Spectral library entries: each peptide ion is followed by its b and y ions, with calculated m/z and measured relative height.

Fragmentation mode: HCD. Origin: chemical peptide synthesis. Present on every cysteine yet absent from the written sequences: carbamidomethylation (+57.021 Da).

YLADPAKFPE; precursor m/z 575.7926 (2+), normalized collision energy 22
245.113(70.0) [y2], 277.155(79.0) [b2], 344.687(6.0) [y6^2+],
348.192(18.0) [b3], 392.182(15.0) [y3], 437.719(3.0) [y8^2+],
453.740(2.0) [b8^2+], 463.219(50.0) [b4], 494.261(4.0) [y9^2+],
502.266(12.0) [b9^2+], 520.277(4.0) [y4], 591.314(2.0) [y5],
631.309(6.0) [b6], 688.366(87.0) [y6], 759.404(11.0) [b7],
803.393(30.0) [y7], 874.430(100.0) [y8], 906.472(72.0) [b8],
987.515(6.0) [y9]

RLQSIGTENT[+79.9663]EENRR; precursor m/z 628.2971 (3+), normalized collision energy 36
166.114(14.0) [y2^2+], 175.119(100.0) [y1], 223.135(86.0) [y3^2+],
270.192(10.0) [b2], 287.656(52.0) [y4^2+], 352.178(64.0) [y5^2+],
398.251(29.0) [b3], 445.263(8.0) [y3], 485.283(70.0) [b4],
574.306(9.0) [y4], 598.367(53.0) [b5], 655.389(77.0) [b6],
703.348(10.0) [y5], 756.436(44.0) [b7], 885.479(87.0) [b8],
999.522(60.0) [b9]

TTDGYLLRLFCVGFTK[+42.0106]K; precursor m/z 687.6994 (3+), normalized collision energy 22
147.113(1.0) [y1], 203.103(15.0) [b2], 318.130(1.0) [b3],
375.151(1.0) [b4], 418.266(1.0) [y3], 460.745(1.0) [b8^2+],
517.287(1.0) [b9^2+], 538.214(1.0) [b5], 590.822(1.0) [b10^2+],
622.356(10.0) [y5], 649.358(8.0) [y10^2+], 670.837(5.0) [b11^2+],
705.900(14.0) [y11^2+], 720.371(2.0) [b12^2+], 721.424(4.0) [y6],
762.442(23.0) [y12^2+], 822.416(1.0) [b14^2+], 843.974(9.0) [y13^2+],
872.484(14.0) [y14^2+], 881.455(5.0) [y7], 929.998(100.0) [y15^2+],
980.522(7.0) [y16^2+]

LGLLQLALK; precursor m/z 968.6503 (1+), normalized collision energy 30
147.113(37.0) [y1], 284.197(64.0) [b3], 331.234(37.0) [y3],
397.281(52.0) [b4], 444.318(74.0) [y4], 525.340(62.0) [b5],
572.377(54.0) [y5], 638.424(48.0) [b6], 709.461(100.0) [b7]

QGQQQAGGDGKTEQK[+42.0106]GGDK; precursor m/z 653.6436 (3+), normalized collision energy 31
147.113(6.0) [y1], 186.087(7.0) [b2], 314.146(26.0) [b3],
376.183(23.0) [y4], 442.204(7.0) [b4], 545.280(43.0) [y10^2+],
546.288(8.0) [y5], 570.263(8.0) [b5], 631.305(15.0) [y12^2+],
659.815(91.0) [y13^2+], 674.347(6.0) [y6], 695.334(100.0) [y14^2+],
759.363(26.0) [y15^2+], 803.389(19.0) [y7], 823.392(18.0) [y16^2+],
887.422(7.0) [y17^2+], 904.437(47.0) [y8], 906.909(6.0) [b18^2+],
915.932(8.0) [y18^2+]

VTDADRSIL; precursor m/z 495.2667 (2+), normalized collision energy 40
132.102(10.0) [y1], 201.123(19.0) [b2], 316.150(2.0) [b3],
488.319(30.0) [y4], 603.346(14.0) [y5], 658.315(10.0) [b6],
674.383(77.0) [y6], 745.348(7.0) [b7], 789.410(100.0) [y7],
858.432(2.0) [b8], 890.458(65.0) [y8]

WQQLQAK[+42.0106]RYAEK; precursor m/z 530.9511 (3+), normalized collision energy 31
147.113(60.0) [y1], 276.155(13.0) [y2], 315.145(13.0) [b2],
454.253(10.0) [y7^2+], 518.283(15.0) [y8^2+], 574.825(68.0) [y9^2+],
638.854(100.0) [y10^2+], 666.357(11.0) [y5], 702.883(63.0) [y11^2+],
836.462(13.0) [y6], 907.500(32.0) [y7], 1035.558(13.0) [y8]

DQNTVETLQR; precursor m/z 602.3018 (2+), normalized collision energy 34
175.119(21.0) [y1], 244.093(55.0) [b2], 303.178(14.0) [y2],
358.136(9.0) [b3], 416.262(12.0) [y3], 459.183(9.0) [b4],
517.309(47.0) [y4], 646.352(100.0) [y5], 745.420(71.0) [y6],
846.468(43.0) [y7], 960.511(78.0) [y8]

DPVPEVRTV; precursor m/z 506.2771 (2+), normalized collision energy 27
213.087(19.0) [b2], 312.155(24.0) [b3], 350.703(23.0) [y6^2+],
400.237(4.0) [y7^2+], 474.303(5.0) [y4], 603.346(2.0) [y5],
700.399(100.0) [y6], 799.467(4.0) [y7]

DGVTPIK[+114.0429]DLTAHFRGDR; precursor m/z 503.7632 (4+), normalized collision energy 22
173.056(4.0) [b2], 175.119(1.0) [y1], 272.124(12.0) [b3],
358.193(2.0) [y9^3+], 373.172(11.0) [b4], 394.202(1.0) [y6^2+],
413.227(2.0) [b7^2+], 429.720(4.0) [y7^2+], 470.225(1.0) [b5],
470.740(2.0) [b8^2+], 477.248(13.0) [y11^3+], 480.244(24.0) [y8^2+],
503.268(61.0) [y4], 514.943(2.0) [y12^3+], 536.786(6.0) [y9^2+],
547.294(69.0) [y13^3+], 574.969(5.0) [b15^3+], 580.976(100.0) [y14^3+],
583.309(2.0) [b6], 594.299(18.0) [y10^2+], 613.999(5.0) [y15^3+],
633.006(4.0) [y16^3+], 715.368(3.0) [y11^2+], 820.437(3.0) [y13^2+],
940.473(3.0) [b8]

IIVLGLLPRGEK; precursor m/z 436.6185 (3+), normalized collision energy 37
147.113(6.0) [y1], 227.175(30.0) [b2], 293.669(3.0) [y5^2+],
326.244(4.0) [b3], 333.177(3.0) [y3], 350.211(7.0) [y6^2+],
406.753(1.0) [y7^2+], 435.264(8.0) [y8^2+], 489.278(3.0) [y4],
491.806(7.0) [y9^2+], 586.331(76.0) [y5], 699.415(38.0) [y6],
812.499(12.0) [y7], 869.520(100.0) [y8], 982.604(28.0) [y9]

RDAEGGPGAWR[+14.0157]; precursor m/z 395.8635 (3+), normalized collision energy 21
189.135(3.0) [y1], 223.629(1.0) [y3^2+], 236.611(3.0) [b4^2+],
265.122(10.0) [b5^2+], 293.633(4.0) [b6^2+], 300.666(100.0) [y5^2+],
329.177(8.0) [y6^2+], 342.159(2.0) [b7^2+], 343.172(5.0) [b3],
370.670(2.0) [b8^2+], 375.214(12.0) [y2], 446.251(13.0) [y3],
472.215(11.0) [b4], 503.272(50.0) [y4], 529.237(19.0) [b5],
586.258(79.0) [b6], 600.325(22.0) [y5], 714.368(2.0) [y7],
740.332(6.0) [b8]

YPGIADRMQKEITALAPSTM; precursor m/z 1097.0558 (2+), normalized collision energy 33
150.058(5.0) [y1], 251.106(25.0) [y2], 261.123(5.0) [b2],
318.145(11.0) [b3], 338.138(8.0) [y3], 431.229(8.0) [b4],
435.191(100.0) [y4], 502.266(2.0) [b5], 506.228(31.0) [y5],
580.798(2.0) [b10^2+], 581.313(2.0) [y11^2+], 617.293(4.0) [b6],
645.319(8.0) [b11^2+], 701.861(10.0) [b12^2+], 752.385(7.0) [b13^2+],
773.394(7.0) [b7], 787.903(26.0) [b14^2+], 791.397(2.0) [y8],
844.445(22.0) [b15^2+], 879.964(29.0) [b16^2+], 904.435(5.0) [b8],
928.490(2.0) [b17^2+], 972.006(2.0) [b18^2+], 1015.524(3.0) [y19^2+],
1022.530(2.0) [b19^2+], 1032.493(16.0) [b9], 1033.523(3.0) [y10],
1160.588(8.0) [b10], 1289.631(13.0) [b11], 1402.715(8.0) [b12],
1503.762(4.0) [b13], 1574.800(8.0) [b14], 1687.884(16.0) [b15],
1758.921(36.0) [b16]